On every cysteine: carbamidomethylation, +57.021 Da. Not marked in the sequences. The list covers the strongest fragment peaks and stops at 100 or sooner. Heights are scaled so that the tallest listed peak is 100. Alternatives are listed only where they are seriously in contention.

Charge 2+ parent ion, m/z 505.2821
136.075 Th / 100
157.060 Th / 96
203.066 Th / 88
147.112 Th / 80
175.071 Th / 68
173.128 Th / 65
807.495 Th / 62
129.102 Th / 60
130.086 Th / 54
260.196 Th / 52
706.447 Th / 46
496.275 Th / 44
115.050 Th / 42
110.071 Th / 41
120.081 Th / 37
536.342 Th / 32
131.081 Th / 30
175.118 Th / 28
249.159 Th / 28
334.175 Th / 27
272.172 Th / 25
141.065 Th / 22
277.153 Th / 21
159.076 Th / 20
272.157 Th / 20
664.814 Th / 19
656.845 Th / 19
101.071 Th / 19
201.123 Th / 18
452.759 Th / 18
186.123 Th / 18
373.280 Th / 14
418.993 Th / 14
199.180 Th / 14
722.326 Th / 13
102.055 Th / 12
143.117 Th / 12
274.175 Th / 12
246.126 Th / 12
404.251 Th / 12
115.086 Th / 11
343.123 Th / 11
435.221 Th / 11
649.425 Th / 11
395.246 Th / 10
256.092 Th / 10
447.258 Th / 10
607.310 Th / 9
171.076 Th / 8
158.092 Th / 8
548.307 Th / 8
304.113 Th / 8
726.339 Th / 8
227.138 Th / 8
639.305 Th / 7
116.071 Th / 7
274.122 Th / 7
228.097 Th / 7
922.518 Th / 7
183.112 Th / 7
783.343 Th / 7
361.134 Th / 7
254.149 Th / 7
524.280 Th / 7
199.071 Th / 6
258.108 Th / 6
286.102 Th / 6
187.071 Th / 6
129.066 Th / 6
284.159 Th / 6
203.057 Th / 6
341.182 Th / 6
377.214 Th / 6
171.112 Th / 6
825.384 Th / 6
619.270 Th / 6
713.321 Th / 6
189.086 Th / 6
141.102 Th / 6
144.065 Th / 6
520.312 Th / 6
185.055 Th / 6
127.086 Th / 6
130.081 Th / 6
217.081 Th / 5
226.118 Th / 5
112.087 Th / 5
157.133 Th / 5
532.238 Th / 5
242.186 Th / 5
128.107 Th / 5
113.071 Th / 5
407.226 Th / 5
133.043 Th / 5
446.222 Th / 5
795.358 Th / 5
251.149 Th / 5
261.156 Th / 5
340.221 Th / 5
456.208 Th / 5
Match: SDTGIYIIK
Conf.: 0.99
Modifications: none | Theoretical neutral mass: 1008.5492 Da | Explained intensity: 57% | Bond coverage: 8 of 8 | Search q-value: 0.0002 | Protein: non-specific serine/threonine protein kinase (bma-unc-22, A0A0K0JSP5) | Residues: 2938-2946 | Measured neutral mass: 1008.550 Da | Stretches of unproven order: none
Peak assignments:
y1: 147.112
y2: 260.196
y3: 373.280
y4: 536.342
y5: 649.425
y6: 706.447
y7: 807.495
y7^2: 404.251
y8: 922.518
b2: 203.066
b3: 304.113
b4: 361.134
y1-H2O: 129.102
y1-NH3: 130.086
y2-H2O: 242.186
y7-H2O^2: 395.246
y8-H2O^2: 452.759
b2-H2O: 185.055
b3-H2O: 286.102
b4-H2O: 343.123
b5-H2O: 456.208
b6-H2O: 619.270
a2: 175.071
precursor-H2O^2: 496.275
internal-TG-CO: 131.081
internal-TG-H2O: 141.065
internal-GI-CO: 143.117
internal-TG: 159.076
internal-GI: 171.112
internal-DT-CO: 189.086
internal-DT-H2O: 199.071
internal-DT: 217.081
internal-IY-CO: 249.159
internal-TGI-H2O: 254.149
internal-TGI: 272.157
internal-IY: 277.153
internal-GIY: 334.175
internal-TGIY: 435.221
internal-GIYI: 447.258
Y immonium: 136.075

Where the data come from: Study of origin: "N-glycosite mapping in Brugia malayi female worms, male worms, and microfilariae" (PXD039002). The origin of the sample is Brugia malayi. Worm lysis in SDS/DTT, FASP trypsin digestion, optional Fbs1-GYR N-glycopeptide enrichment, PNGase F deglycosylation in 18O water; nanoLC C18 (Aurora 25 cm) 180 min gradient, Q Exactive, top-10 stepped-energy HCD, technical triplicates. Sample conditions: material: whole worms; time: adult male; treatment: PNGase F deglycosylation in 18O water; extract: total tryptic peptides (no enrichment). The peptides come from proteins digested with trypsin. The peptides were measured on Q Exactive.